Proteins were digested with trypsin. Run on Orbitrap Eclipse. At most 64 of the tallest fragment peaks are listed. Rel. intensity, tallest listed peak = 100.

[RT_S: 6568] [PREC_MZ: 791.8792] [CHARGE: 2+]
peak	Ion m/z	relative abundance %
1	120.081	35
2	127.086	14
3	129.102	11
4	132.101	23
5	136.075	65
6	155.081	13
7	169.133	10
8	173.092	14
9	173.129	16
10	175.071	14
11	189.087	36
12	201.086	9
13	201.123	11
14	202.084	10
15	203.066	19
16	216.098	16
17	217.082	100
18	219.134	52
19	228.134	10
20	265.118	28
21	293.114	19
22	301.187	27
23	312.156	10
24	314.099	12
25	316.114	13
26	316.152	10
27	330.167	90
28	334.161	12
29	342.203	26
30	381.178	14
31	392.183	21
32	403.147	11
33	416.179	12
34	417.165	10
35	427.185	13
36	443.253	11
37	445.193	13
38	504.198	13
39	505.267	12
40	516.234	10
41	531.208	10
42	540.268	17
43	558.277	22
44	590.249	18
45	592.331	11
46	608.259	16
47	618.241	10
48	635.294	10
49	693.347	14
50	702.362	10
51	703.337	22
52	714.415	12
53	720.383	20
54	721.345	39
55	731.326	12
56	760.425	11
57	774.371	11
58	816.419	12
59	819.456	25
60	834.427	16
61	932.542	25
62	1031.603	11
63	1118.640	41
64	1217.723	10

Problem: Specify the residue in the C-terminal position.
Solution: L/I = leucine or isoleucine.

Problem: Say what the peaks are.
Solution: 132.101 is y1 +L; 219.134 is y2 +S; 334.161 is y3 +D; 635.294 is y6 +TAE; 217.082 is b2 +SE; 330.167 is b3 +I; 443.253 is b4 +L; 558.277 is b5 +D; 721.345 is b6 +Y; 834.427 is b7 +L; 201.123 is y2-H2O; 316.152 is y3-H2O; 445.193 is y4-H2O; 516.234 is y5-H2O; 731.326 is y7-H2O; 312.156 is b3-H2O; 540.268 is b5-H2O; 703.337 is b6-H2O; 816.419 is b7-H2O; 189.087 is a2; 693.347 is a6; 155.081 is internal TA-H2O; 173.092 is internal TA; 175.071 is internal DS-CO; 201.086 is internal AE; 203.066 is internal DS; 216.098 is internal NT; 228.134 is internal LN; 316.114 is internal AED; 342.203 is internal ILD; 392.183 is internal LDY; 403.147 is internal AEDS; 416.179 is internal NTAE; 417.165 is internal TAED; 505.267 is internal ILDY; 136.075 is Y immonium

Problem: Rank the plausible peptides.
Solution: SEILDYLNTAEDSL, probability 0.99
Further peaks fit a co-eluting peptide: YEDNFDATSNVSVLVQTTDKK (3+, m/z 792.05): 293.114 is b2; 592.331 is y5; 819.456 is y7; 932.542 is y8; 1118.640 is y10